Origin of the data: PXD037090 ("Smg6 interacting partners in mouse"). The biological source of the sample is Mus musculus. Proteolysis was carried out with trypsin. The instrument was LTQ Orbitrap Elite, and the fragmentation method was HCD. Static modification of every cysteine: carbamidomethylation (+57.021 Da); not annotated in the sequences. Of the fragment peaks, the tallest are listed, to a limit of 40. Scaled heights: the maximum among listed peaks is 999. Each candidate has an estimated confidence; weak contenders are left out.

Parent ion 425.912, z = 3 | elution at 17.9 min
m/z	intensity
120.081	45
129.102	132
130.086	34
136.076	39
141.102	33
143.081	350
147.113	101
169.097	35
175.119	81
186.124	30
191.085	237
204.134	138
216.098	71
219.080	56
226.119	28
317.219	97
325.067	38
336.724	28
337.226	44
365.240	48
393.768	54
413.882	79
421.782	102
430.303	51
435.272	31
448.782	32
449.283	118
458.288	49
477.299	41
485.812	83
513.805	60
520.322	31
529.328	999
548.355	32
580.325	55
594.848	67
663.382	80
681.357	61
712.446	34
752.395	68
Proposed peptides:
1) SMSQLAILTRR [firm]
Molecular formula: C53H98N18O16S | Share of listed intensity explained: 49% | Cleavages seen: 6 of 10 | Protein match: Ubiquitin carboxyl-terminal hydrolase 47 (Usp47, Q8BY87) | Location: 1222-1232 | Protein's organism: Mus musculus | Measured neutral mass: 1274.714 Da
Matched peaks: 529.328 y9++, 191.085 a2, 421.782 y7++, 485.812 y8++, 175.119 y1, 216.098 int(SQ), 594.848 y10++, 219.080 b2, 365.240 y6++, 477.299 y8-NH3++, 712.446 y6-NH3, 520.322 y9-H2O++